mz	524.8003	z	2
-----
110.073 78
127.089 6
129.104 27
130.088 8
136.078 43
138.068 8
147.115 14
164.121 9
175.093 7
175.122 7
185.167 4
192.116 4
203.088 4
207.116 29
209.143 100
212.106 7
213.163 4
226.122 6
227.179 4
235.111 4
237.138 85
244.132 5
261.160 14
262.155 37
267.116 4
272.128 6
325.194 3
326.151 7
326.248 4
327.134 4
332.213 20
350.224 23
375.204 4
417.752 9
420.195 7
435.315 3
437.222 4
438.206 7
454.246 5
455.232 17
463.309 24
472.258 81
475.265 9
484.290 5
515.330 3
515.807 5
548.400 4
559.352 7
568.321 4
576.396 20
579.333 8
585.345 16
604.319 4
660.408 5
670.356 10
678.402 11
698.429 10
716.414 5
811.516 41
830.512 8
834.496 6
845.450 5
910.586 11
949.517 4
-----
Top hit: VDGVVKFER 0.90
Molecular formula: C47H77N13O14
Precursor error: +14.1 ppm
Share of listed intensity explained: 7%
Cleavages seen: 6 of 8
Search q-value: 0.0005
Organism: Brochothrix thermosphacta
Measured neutral mass: 1047.586 Da
Order taken from the database: K6-E8
Assigned peaks:
175.122 → y1
579.333 → y4
678.402 → y5
834.496 → y7
417.752 → y7(2+)
949.517 → y8
475.265 → y8(2+)
272.128 → b3
244.132 → a3
Likely also present: HVIILPNNK/2 at m/z 524.33, with y1 147.115, b2 237.138, y2 261.160, b3 350.224, y3 375.204, b4 463.309, y4 472.258, b5 576.396, y5 585.345, y6 698.429, y7 811.516, y8 910.586

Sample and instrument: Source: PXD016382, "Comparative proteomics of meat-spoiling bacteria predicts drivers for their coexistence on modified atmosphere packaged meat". Sample details: material: bacterial cells; medium: meat simulation medium; time: exponential growth phase. Protein cleavage by trypsin. These are HCD spectra acquired on Q Exactive HF-X.